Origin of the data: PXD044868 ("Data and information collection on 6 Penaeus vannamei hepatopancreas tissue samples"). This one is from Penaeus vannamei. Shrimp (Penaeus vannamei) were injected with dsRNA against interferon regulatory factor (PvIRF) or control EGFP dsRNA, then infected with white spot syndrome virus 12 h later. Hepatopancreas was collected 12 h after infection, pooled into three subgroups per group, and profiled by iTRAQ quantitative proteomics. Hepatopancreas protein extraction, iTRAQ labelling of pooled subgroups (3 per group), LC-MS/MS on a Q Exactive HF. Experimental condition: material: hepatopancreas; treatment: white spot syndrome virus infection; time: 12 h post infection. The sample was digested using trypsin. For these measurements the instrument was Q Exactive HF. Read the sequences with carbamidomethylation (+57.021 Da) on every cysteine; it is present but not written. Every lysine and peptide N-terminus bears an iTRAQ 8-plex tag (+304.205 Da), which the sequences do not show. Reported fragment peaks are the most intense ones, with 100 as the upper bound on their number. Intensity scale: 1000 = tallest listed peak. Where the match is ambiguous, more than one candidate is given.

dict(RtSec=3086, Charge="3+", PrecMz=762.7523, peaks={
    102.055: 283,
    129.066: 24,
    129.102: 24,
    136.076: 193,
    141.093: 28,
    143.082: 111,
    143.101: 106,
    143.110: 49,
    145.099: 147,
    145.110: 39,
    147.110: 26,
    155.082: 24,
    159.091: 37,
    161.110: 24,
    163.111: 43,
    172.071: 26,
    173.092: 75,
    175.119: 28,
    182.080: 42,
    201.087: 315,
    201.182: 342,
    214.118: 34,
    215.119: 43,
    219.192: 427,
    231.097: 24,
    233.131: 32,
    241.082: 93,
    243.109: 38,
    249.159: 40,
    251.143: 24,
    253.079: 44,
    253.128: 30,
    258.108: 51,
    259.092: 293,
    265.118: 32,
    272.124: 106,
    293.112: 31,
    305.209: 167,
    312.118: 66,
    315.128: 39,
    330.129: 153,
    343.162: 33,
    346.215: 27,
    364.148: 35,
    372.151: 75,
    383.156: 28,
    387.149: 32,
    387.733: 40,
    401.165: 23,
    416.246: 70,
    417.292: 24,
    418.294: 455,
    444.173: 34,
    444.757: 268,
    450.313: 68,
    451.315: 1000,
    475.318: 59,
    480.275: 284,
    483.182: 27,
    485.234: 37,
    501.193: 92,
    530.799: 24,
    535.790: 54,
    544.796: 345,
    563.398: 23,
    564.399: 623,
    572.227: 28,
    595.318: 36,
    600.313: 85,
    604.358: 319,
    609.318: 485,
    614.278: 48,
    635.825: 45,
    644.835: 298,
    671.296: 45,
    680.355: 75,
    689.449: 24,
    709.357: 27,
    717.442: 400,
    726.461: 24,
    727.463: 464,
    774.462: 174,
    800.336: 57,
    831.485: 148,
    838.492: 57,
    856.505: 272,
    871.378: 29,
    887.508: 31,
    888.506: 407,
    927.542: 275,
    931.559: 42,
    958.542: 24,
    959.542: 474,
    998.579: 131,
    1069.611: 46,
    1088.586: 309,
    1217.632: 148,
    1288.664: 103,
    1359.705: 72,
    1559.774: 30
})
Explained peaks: y1 (451.32), y2 (564.40), y3 (727.46), y4 (856.51), y5 (927.54), y6 (998.58), y7 (1069.61), b1 (418.29), b2 (475.32), b3 (604.36), b4 (717.44), b5 (774.46), b6 (831.49), b7 (888.51), b8 (959.54), b9 (1088.59), b10 (1217.63), b11 (1288.66), b12 (1359.71), b14 (1559.77), y4-H2O (838.49), a4 (689.45), int GA (129.07), int AA (143.08), int GGG (172.07), int AE-CO (173.09), int AE (201.09), int AAA (214.12), int EE-CO (231.10), int EE-H2O (241.08), int GGGA (243.11), int GAE (258.11), int EE (259.09), int EY-CO (265.12), int EAA (272.12), int EY (293.11), int AEE-H2O (312.12), int GGAE (315.13), int AEE (330.13), int EAAA (343.16), int AEY (364.15), int GAEE (387.15), int AEEA (401.17), immonium E (102.06), immonium Y (136.08), tag ion (305.21)
Proposed peptide: IGEIGGGAEEAAAEYLK
Chance of being right: 0.99
Precursor mass error: -0.6 ppm | Matched intensity: 65% | Protein match: Succinate--CoA ligase [ADP/GDP-forming] subunit alpha, mitochondrial (C7M84_021485, A0A3R7PBU9) | Position in protein: 231-247 | Organism: Penaeus vannamei | Neutral mass: 2285.235 Da | Order not shown by the fragments: none